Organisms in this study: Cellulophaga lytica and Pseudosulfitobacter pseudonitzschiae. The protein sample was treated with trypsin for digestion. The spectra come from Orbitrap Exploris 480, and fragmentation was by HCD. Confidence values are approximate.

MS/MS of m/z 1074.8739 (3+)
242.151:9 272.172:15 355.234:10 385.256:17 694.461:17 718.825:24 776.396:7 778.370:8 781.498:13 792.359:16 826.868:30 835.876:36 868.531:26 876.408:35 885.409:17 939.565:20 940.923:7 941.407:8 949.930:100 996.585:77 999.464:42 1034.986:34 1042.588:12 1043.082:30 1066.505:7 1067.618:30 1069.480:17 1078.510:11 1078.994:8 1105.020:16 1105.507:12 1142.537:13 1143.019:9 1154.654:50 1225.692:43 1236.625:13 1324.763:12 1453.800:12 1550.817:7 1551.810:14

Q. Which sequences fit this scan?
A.
1) AIDHNLDREEQDFSVEVASAGASSPLVLPR (99%)

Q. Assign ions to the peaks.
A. {"y(2)+": 272.17, "y(3)+": 385.26, "y(6)+": 694.46, "b(12)++": 718.83, "y(7)+": 781.50, "b(13)++": 792.36, "b(14)-H2O++": 826.87, "b(14)++": 835.88, "y(8)+": 868.53, "b(15)-H2O++": 876.41, "b(15)++": 885.41, "y(9)+": 939.57, "b(16)-H2O++": 940.92, "b(16)++": 949.93, "y(10)+": 996.59, "b(17)++": 999.46, "b(18)++": 1034.99, "y(11)+": 1067.62, "b(19)++": 1078.51, "b(20)-H2O++": 1105.02, "b(20)-NH3++": 1105.51, "b(21)++": 1142.54, "y(12)+": 1154.65, "y(13)+": 1225.69, "y(14)+": 1324.76, "y(15)+": 1453.80}

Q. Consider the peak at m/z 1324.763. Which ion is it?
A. The m/z 1324.763 peak is y(14)+, meaning the last 14 residues (VASAGASSPLVLPR), charge 1+.

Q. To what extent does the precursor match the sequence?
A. m/z calculated: 1074.8724. Resulting error: +1.4 ppm.

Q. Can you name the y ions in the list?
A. y2, y3, y6, y7, y8, y9, y10, y11, y12, y13, y14 and y15.